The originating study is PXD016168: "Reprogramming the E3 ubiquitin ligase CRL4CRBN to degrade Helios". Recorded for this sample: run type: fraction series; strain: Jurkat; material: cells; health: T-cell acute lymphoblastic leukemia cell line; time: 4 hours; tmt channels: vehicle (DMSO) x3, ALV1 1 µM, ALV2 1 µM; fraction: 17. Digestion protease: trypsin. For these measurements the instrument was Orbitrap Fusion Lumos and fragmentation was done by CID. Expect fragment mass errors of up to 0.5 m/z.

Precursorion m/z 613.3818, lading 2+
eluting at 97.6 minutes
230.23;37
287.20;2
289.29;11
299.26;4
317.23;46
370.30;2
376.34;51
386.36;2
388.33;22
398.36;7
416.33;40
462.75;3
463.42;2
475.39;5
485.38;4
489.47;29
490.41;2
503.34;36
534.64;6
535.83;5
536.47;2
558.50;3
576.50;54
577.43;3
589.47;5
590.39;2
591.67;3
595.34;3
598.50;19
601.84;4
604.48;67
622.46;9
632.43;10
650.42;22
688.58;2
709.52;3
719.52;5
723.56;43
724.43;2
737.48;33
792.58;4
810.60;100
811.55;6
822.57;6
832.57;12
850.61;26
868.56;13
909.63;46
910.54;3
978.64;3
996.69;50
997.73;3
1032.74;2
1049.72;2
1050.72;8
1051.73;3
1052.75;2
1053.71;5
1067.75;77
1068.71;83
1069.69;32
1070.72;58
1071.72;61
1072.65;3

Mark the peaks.
376.34 y1
489.47 y2
576.50 y3
723.56 y4
810.60 y5
909.63 y6
317.23 b1
416.33 b2
503.34 b3
650.42 b4
737.48 b5
850.61 b6
558.50 y3-H2O
792.58 y5-H2O
398.36 b2-H2O
485.38 b3-H2O
632.43 b4-H2O
719.52 b5-H2O
832.57 b6-H2O
289.29 a1
388.33 a2
475.39 a3
622.46 a4
709.52 a5
822.57 a6
604.48 precursor-H2O++
490.41 y2 isotope
577.43 y3 isotope
724.43 y4 isotope
811.55 y5 isotope
910.54 y6 isotope

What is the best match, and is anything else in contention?
[TMT6plex]-SVSFSLK[TMT6plex]
Certainty: 0.99
Next best: n/a

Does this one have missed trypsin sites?
None present.